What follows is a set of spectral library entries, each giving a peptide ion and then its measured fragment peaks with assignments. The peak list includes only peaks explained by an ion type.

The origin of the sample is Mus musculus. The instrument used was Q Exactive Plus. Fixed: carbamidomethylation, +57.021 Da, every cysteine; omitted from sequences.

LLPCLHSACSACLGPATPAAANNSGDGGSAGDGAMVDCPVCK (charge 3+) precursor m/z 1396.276
307.142 [48] [y2] 327.165 [14] [int(GPAT)] 357.158 [12] [int(CPV)] 503.263 [82] [y4] 663.294 [100] [y5] 734.399 [12] [b6]
770.851 [13] [b14++] 778.321 [70] [y6] 877.389 [44] [y7] 892.465 [16] [b8] 1008.435 [35] [y8] 1052.490 [23] [b9]
1136.486 [70] [y10] 1139.535 [14] [b10] 1180.976 [15] [y25-NH3++] 1189.497 [78] [y25++] 1192.559 [18] [b11-H2O] 1210.563 [30] [b11]
1240.018 [14] [y26++] 1251.520 [17] [y11] 1308.542 [60] [y12] 1315.542 [23] [y28-NH3++] 1324.061 [13] [y28++] 1324.562 [28] [y28++ isotope]
1370.592 [45] [b12] 1379.589 [26] [y13] 1380.574 [14] [y13 isotope] 1466.588 [24] [y14] 1467.610 [16] [y14 isotope] 1483.675 [72] [b13]
1523.626 [16] [y15] 1540.701 [87] [b14] 1580.642 [42] [y16] 1581.665 [31] [b34-NH3++] 1708.793 [37] [b16] 1752.694 [17] [y18]
1753.706 [22] [y18 isotope] 1791.813 [29] [b17-H2O] 1792.844 [26] [b17-H2O isotope] 1809.839 [68] [b17] 1839.691 [24] [y19] 1840.717 [21] [y19 isotope]
2067.801 [19] [y21] 2138.844 [20] [y22] 2377.990 [27] [y25] 2378.962 [37] [y25 isotope]
Confidence in the match: 0.99